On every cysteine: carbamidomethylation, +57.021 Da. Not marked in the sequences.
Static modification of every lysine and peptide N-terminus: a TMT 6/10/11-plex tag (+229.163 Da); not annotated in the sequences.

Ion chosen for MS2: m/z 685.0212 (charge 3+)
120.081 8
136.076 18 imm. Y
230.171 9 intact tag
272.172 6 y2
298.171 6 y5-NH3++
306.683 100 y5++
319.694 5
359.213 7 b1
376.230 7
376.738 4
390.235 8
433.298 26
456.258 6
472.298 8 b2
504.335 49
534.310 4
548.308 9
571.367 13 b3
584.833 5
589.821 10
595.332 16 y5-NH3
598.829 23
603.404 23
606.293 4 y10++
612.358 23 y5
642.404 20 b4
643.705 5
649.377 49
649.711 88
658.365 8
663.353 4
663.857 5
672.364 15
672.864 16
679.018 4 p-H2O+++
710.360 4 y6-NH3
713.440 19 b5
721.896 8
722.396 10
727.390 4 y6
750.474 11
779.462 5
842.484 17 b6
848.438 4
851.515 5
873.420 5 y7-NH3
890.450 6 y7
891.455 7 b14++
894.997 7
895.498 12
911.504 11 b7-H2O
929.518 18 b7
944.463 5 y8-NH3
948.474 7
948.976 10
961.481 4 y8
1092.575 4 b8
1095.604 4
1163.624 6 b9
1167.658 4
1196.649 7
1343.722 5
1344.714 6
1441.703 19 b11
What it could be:
* EIVAAESYAYDPSRPR (0.99)
Molecular formula: C88[13C]4H142N23[15N]O29 | Precursor mass error: -3.0 ppm | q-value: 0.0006 | Protein's organism: Chlamydomonas reinhardtii | Neutral mass: 2052.042 Da | Order taken from the database: P12-R14, P15-R16

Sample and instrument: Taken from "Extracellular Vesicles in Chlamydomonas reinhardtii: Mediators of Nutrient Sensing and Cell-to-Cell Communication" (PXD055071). organism=Chlamydomonas reinhardtii. Conditions of this sample: material: extracellular vesicles from culture medium. The protein sample was treated with trypsin for digestion. Fragment spectra were generated by HCD and measured on Orbitrap Fusion.